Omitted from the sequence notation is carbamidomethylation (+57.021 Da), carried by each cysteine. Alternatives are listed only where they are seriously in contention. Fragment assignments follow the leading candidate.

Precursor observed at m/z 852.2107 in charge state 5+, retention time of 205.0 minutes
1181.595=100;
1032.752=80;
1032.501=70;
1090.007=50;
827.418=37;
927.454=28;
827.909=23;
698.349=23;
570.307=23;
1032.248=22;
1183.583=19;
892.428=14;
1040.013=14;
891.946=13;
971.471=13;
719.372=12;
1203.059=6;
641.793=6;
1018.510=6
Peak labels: 570.307 y4, 698.349 y5, 971.471 y8, 1181.595 y10, 719.372 y13^2+, 827.418 y15^2+, 891.946 y16^2+, 927.454 y17^2+, 1040.013 y19^2+, 641.793 b13^2+, 1032.501 b20^2+, 1090.007 b21^2+
Candidate sequences:
1. MGGLELGHGSDLDLVFIHDGDPQAETDGAKPIDSAQFFTR: probable, 90%
Formula: C186H282N50O63S
Theoretical neutral mass: 4256.0121 Da
Precursor mass error: +1.2 ppm
Share of listed intensity explained: 69%
From protein: Bifunctional glutamine synthetase adenylyltransferase/adenylyl-removing enzyme (glnE, Q88QZ4)
Position in protein: 711-750
Taxon: Pseudomonas putida
Measured neutral mass: 4256.017 Da
Stretches of unproven order: M1-D13, L14-G20, P22-Q23, T26-D27, G28-K30, P31-I32, D33-A35, F37-R40

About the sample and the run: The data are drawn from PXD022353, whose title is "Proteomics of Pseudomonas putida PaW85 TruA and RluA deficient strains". Species: Pseudomonas putida KT2440. The sample: strain: PaW85 (KT2440 isogenic); material: whole cells; genotype: truA deletion; medium: M9 glucose + casamino acids; time: mid-log phase. Protein cleavage by trypsin. The mass spectrometer used for acquisition was LTQ Orbitrap XL.